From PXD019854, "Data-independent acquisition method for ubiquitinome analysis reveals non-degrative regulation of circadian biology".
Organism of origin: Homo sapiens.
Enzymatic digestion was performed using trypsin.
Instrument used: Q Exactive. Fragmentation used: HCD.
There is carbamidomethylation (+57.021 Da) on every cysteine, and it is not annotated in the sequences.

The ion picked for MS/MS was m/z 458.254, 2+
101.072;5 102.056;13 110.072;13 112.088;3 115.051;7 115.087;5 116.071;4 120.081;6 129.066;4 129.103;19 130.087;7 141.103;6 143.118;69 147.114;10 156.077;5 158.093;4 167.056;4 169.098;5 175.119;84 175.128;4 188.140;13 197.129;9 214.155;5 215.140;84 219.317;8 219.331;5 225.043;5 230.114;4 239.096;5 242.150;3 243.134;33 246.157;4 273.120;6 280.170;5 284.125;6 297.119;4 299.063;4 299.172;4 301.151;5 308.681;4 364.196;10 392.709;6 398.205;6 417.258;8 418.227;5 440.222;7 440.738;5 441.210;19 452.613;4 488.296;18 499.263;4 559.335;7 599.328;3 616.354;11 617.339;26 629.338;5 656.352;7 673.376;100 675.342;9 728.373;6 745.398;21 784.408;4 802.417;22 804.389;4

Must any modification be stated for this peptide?
Yes. To report: a diglycine remnant of ubiquitin on K7.

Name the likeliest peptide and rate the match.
{"LEGGAAK[+114.0429]R": "near certain, 99%"}

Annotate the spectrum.
GA-28 internal at 101.072, Imm-E at 102.056, Imm-R-17 at 112.088, GG internal at 115.051, GA internal at 129.066, y1-17 at 158.093, y1 at 175.119, a2 at 215.140, b2 at 243.134, y4^2 at 280.170, y5^2 at 308.681, y7-18^2 at 392.709, y2 at 417.258, y3 at 488.296, y4 at 559.335, y5-17 at 599.328, y5 at 616.354, y6-17 at 656.352, y6 at 673.376, y7-18 at 784.408, y7 at 802.417

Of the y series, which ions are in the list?
y1, y2, y3, y4, y5, y6 and y7.

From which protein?
Band 4.1-like protein 2 (EPB41L2, O43491), residues 185 to 192.